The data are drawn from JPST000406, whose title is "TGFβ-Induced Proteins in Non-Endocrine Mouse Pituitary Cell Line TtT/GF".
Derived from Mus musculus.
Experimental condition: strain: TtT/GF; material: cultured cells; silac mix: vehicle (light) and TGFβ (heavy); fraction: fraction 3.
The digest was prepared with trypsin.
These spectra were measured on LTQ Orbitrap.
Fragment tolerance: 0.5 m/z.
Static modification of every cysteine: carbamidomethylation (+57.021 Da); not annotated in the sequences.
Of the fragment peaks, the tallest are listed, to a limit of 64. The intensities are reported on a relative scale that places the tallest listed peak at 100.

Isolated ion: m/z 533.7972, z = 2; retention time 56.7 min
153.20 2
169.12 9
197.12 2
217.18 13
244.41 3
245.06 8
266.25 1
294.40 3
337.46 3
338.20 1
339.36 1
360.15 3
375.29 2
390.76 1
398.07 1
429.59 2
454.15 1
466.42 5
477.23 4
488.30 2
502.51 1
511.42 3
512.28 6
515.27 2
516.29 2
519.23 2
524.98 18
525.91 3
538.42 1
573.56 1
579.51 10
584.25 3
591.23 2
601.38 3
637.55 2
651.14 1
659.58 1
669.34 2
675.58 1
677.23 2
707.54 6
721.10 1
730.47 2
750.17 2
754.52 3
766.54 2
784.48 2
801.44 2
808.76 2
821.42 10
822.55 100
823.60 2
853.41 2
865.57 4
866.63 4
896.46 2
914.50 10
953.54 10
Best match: LMDQLEALK[+6.0201] - near certain, 99%
Elemental formula: C40[13C]6H81N11O15S | Theoretical neutral mass: 1065.5836 Da | Precursor error: -3.5 ppm | Matched intensity: 67% | Bond coverage: 7 of 8 | Species: Mus musculus | Residues whose order the peaks leave open: A7-L8
Ions assigned: a2 217.18, b2 245.06, y3 337.46, b3 360.15, y4 466.42, p-H2O²⁺ 524.98, y5 579.51, b5-NH3 584.25, b5 601.38, y6 707.54, b7-NH3 784.48, y7 822.55, y7 13C 823.60, b8-H2O 896.46, b8 914.50, y8 953.54